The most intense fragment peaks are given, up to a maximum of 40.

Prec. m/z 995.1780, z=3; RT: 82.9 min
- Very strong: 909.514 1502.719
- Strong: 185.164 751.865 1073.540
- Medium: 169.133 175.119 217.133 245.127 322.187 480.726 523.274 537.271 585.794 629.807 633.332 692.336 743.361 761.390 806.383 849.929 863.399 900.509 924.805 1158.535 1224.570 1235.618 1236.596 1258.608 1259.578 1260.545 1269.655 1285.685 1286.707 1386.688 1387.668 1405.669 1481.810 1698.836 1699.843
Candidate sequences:
#1 VIPSQEHLNGPLPVPFTN(-17.03)GEIQKENSR - very low
Measured neutral mass: 2982.512 Da
Peaks accounted for:
mz,ion
1502.719,y_13
751.865,y_13^2
185.164,a_2
1258.608,y_11
1285.685,b_12
1699.843,y_15 13C
175.119,y_1
1405.669,y_12
743.361,y_13-NH3^2
1481.810,b_14
633.332,y_5
629.807,y_11^2
1698.836,y_15
761.390,y_6
849.929,y_15^2
692.336,internal PSQEHL
1387.668,y_12-H2O
245.127,y_2-NH3

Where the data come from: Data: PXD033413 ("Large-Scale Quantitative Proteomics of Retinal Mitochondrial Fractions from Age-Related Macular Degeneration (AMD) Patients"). Sampled organism(s): Homo sapiens. Sample details: material: retinal pigment epithelium, organelle-enriched fraction; clinical group: no AMD (Minnesota Grading System stage 1). The digesting enzyme was trypsin. These spectra were measured on Orbitrap Fusion Lumos.